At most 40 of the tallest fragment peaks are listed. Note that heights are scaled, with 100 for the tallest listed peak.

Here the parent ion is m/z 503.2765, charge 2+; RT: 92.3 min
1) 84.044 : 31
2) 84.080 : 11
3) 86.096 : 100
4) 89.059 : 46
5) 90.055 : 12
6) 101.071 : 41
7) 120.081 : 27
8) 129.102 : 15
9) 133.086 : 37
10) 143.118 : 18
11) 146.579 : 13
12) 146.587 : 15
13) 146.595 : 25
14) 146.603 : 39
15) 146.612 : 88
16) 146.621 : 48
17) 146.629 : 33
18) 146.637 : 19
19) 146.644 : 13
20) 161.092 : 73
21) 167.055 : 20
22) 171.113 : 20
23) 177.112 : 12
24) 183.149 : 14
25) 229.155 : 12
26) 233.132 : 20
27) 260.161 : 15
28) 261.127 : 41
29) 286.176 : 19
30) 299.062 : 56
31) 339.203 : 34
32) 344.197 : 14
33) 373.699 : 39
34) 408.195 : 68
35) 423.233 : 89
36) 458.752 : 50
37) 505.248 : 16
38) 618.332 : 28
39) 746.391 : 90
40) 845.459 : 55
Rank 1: M[Oxidation]LFPLQVAA
Est. probability: 99%
Modified residues: oxidation on M1
Formula: C47H76N10O12S
Calculated mass: 1004.5365 Da
Share of listed intensity explained: 47%
Bonds covered: 7 of 8
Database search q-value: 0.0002
Protein: Centrosome and spindle pole-associated protein 1 (CSPP1, Q1MSJ5)
Marked peaks: 84.04 is imm(Q-NH3); 86.10 is imm(L/I); 90.06 is y1+; 101.07 is imm(Q); 120.08 is imm(F); 161.09 is y2+; 233.13 is a2+; 260.16 is y3+; 261.13 is b2+; 339.20 is PLQ internal; 344.20 is b3-CH4SO+; 408.20 is b3+; 505.25 is b4+; 618.33 is b5+; 746.39 is b6+; 845.46 is b7+

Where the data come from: This one is from Homo sapiens. Sample conditions: run type: fraction series; strain: SK-N-MC expressing HLA-A*02:01; material: cells; health: Ewing sarcoma; treatment: interferon gamma; dose: 100 IU/mL; time: 24 h; extract: HLA class I peptides (bb7.2 immunoprecipitation); fraction: 4. The workflow contained no protease digestion step. Spectra were acquired by HCD fragmentation; the instrument was Orbitrap Fusion.